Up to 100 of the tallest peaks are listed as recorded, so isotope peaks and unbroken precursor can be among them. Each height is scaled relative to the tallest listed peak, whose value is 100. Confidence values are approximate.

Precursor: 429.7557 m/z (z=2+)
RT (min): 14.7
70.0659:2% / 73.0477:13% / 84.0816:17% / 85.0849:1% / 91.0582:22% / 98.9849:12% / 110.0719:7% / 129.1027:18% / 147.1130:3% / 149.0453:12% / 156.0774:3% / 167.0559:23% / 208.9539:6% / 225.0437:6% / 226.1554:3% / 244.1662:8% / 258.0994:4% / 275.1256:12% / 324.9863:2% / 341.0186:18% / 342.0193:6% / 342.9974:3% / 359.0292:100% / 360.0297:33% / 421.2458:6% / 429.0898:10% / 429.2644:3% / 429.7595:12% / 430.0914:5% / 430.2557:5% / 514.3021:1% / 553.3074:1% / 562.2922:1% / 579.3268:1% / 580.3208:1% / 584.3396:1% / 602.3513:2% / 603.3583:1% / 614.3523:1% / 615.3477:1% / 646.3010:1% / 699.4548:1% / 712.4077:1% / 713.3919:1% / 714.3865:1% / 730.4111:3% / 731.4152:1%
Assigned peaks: y1 = 147.1130, y2 = 244.1662, y5 = 602.3513, y6 = 730.4111, b4 = 514.3021, b5 = 615.3477, b6 = 712.4077, y1-H2O = 129.1027, y2-H2O = 226.1554, y5-H2O = 584.3396, y6-NH3 = 713.3919, precursor-NH3^2+ = 421.2458, immonium P = 70.0659, immonium K-NH3 = 84.0816, immonium K-NH3 iso1 = 85.0849, y5 iso1 = 603.3583, y6 iso1 = 731.4152
Rank 1: KQEKTPK
Probability: 0.90
Mods: none
Monoisotopic mass: 857.4971 Da
Cleavages seen: 5 of 6
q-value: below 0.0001
Residues whose order the peaks leave open: E3-K4

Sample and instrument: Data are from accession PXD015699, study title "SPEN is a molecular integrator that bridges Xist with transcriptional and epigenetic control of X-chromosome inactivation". Origin (species): Mus musculus. Experimental condition: material: nuclear extract; extract: GFP-trap immunoprecipitate. Proteins were digested with trypsin. Run on Q Exactive HF-X, fragmented with HCD.